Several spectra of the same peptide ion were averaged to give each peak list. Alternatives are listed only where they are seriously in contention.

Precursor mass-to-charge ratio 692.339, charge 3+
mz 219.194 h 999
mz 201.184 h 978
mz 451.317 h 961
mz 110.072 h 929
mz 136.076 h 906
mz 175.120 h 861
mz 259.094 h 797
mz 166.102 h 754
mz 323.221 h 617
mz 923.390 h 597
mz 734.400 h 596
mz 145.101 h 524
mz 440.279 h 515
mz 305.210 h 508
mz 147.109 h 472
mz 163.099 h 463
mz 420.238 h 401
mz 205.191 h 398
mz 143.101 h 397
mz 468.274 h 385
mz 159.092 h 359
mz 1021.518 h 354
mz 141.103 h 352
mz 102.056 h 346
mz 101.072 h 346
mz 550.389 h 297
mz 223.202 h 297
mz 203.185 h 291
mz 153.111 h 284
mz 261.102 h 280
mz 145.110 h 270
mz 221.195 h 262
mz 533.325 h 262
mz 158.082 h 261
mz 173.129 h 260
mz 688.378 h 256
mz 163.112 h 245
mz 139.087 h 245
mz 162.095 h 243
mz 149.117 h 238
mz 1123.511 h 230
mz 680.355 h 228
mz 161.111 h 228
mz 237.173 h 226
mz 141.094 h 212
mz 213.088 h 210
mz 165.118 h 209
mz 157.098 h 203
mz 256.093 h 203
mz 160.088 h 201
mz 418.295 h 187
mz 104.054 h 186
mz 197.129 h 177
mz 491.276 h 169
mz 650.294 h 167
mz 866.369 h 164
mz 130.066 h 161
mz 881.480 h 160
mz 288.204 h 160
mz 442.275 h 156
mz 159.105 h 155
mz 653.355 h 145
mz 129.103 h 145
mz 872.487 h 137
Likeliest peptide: (+304.21)-N(+0.98)LSNFASLGSEC(+57.02)TVDR
Match probability: 99%
Close rivals: none
PTMs: an iTRAQ 8-plex tag on the N-terminus, deamidation on N1 and carbamidomethylation on C12; Elemental formula: C79[13C]7H139N24[15N]O32S; Calculated monoisotopic mass: 2073.9944 Da; Stretches of unproven order: S3-N4, F5-A6, S7-L8, S10-E11, C12-D15
Explained peaks:
* 102.06 = imm(E)
* 175.12 = y1
* 305.21 = whole tag
* 420.24 = b1
* 533.33 = b2
* 650.29 = y5
* 734.40 = b4
* 866.37 = y7
* 923.39 = y8
* 1123.51 = y10

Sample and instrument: Biological source: Escherichia coli. Tandem mass spectra were obtained by HCD.